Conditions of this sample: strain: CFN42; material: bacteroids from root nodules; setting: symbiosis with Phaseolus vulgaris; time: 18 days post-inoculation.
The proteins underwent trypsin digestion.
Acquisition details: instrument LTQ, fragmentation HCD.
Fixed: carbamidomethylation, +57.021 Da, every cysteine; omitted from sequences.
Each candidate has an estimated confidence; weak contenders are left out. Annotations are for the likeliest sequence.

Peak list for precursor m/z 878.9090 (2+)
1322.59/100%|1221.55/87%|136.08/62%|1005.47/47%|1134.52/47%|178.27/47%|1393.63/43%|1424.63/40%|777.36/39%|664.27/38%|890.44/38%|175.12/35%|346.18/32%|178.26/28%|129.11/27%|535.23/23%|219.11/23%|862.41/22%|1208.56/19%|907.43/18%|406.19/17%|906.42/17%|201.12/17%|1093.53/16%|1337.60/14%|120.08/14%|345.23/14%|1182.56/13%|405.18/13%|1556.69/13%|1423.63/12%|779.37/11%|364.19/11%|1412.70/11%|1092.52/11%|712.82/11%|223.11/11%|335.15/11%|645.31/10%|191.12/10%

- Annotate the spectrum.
  175.12 y1
335.15 y2
406.19 y3
535.23 y4
664.27 y5
777.36 y6
890.44 y7
1005.47 y8
1134.52 y9
1221.55 y10
1322.59 y11
1393.63 y12
1556.69 y13
201.12 b2
364.19 b3
346.18 b3-H2O
136.08 immonium Y

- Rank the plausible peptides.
  ISYATSEDLLEEACR 0.99

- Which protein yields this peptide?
  Aminotransferase (aatAch, Q2K5X1), residues 376 to 390.

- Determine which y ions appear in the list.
  y1, y2, y3, y4, y5, y6, y7, y8, y9, y10, y11, y12 and y13.